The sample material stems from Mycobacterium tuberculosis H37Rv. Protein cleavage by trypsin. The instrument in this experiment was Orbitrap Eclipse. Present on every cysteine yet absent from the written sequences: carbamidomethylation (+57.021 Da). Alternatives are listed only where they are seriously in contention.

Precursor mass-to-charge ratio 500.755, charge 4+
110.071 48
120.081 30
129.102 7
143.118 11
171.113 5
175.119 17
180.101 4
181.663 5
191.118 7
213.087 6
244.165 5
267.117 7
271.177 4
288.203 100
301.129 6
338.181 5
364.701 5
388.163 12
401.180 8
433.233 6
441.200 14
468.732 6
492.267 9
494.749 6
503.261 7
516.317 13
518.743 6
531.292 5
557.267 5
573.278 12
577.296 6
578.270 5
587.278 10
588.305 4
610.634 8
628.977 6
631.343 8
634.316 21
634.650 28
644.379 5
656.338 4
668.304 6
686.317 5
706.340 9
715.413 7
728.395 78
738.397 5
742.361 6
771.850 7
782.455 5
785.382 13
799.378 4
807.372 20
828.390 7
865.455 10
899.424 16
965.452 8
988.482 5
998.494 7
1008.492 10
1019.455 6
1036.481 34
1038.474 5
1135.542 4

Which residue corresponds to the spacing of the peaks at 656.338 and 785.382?
The peaks are 129.044 apart, matching glutamate (E) with residue mass 129.043.

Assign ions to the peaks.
[(288.20, "y2"), (728.40, "y6"), (110.07, "imm. H"), (634.65, "y16^3+ isotope"), (634.32, "y16^3+"), (175.12, "y1"), (441.20, "int. PDID"), (516.32, "y4"), (785.38, "b7"), (143.12, "a2"), (865.46, "y7"), (631.34, "y5"), (610.63, "y15^3+"), (998.49, "b9"), (433.23, "y7^2+"), (213.09, "int. PD"), (364.70, "y6^2+"), (171.11, "b2"), (656.34, "b6"), (271.18, "y2-NH3"), (1135.54, "b10")]

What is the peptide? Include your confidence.
- VAERAEEVNHHPDIDIR (near certain)